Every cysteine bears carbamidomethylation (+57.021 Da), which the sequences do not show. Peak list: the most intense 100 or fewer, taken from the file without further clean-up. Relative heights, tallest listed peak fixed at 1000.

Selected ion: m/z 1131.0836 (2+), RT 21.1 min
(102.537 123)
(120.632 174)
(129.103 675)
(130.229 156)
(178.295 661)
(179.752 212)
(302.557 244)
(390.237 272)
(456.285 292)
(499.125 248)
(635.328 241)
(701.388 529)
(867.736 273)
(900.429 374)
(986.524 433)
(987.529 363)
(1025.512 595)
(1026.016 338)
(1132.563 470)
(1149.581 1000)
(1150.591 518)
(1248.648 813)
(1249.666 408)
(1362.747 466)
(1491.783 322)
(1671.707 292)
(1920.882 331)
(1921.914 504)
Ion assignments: 701.388 y5 | 986.524 y8 | 1149.581 y9 | 1248.648 y10 | 1920.882 y16 | 456.285 b4 | 900.429 b8 | 987.529 y8 isotope | 1150.591 y9 isotope
Rank 1: IVKDGEEEIVYAVDFNHKR
Confidence: 90%
Could also be: none
Mods: none
Molecular formula: C101H157N27O32
Precursor error: +1.7 ppm
Matched intensity: 41%
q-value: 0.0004
Organism: Homo sapiens
Order taken from the database: I1-K3, G5-E8, A12-D14, F15-R19

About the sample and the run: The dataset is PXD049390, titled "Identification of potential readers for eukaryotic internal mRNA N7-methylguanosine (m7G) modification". The origin of the sample is Homo sapiens. Sample details: strain: HepG2; material: cell lysate; extract: biotinylated RNA probe streptavidin pull-down; fraction: gel band 03. Proteins were proteolysed with trypsin. Measured on Orbitrap Fusion Lumos.